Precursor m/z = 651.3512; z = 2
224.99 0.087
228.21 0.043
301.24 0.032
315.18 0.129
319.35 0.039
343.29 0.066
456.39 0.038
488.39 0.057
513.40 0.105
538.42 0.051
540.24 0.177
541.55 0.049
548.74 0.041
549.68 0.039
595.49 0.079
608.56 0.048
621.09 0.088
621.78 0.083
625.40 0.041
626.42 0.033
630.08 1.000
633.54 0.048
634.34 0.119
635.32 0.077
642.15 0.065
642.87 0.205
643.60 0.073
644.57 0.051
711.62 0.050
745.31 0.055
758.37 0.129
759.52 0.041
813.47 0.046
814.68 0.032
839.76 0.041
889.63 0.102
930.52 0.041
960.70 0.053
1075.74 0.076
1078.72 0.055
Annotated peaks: {"315.18": "y3 +PAK", "540.24": "y5 +PK", "711.62": "y6 +K[Carbamyl]", "745.31": "b6-NH3"}
Likeliest peptide: SNNFQK[Carbamyl]PKPAK
Match probability: 0.20
Alternatives: [Carbamyl]-SNNFQKPKPAK (0.20)
These differ only in where the modification sits.
Observed mass: 1300.688 Da

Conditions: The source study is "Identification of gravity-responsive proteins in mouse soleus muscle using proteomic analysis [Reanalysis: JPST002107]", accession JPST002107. The sample comes from Mus musculus. The proteins had been digested by trypsin. MS/MS on LTQ Orbitrap Elite, fragmentation by CID. The fragment scans are low resolution (about ±0.5 m/z).